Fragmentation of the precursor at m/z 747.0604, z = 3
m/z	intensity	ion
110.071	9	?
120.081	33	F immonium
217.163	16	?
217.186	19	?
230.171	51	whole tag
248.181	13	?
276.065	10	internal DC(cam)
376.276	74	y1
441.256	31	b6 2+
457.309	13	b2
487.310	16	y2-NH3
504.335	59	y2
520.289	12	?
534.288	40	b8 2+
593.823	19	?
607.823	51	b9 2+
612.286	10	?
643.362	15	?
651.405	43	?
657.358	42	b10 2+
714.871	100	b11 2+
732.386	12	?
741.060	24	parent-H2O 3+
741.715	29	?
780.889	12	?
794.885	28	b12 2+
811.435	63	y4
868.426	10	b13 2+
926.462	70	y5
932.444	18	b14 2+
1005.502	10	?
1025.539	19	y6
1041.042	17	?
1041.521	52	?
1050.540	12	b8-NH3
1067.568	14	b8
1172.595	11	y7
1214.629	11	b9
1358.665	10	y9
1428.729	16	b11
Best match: (tmt)-ARPPTEGEFVDC(cam)FQK(tmt)
Certainty: 99%
Next best: none in contention
Monoisotopic mass: 2238.1509 Da; Precursor mass error: +3.8 ppm; Bonds covered: 9 of 14; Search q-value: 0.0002; Observed mass: 2238.159 Da

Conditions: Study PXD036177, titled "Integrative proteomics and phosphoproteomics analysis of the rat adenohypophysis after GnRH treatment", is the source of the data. The sample comes from Rattus norvegicus. Recorded for this sample: material: adenohypophysis; multiplexed conditions: negative control and GnRH (gonadorelin) treated. enzyme=trypsin. The peptide ions were fragmented by HCD; the mass spectrometer was Q Exactive HF.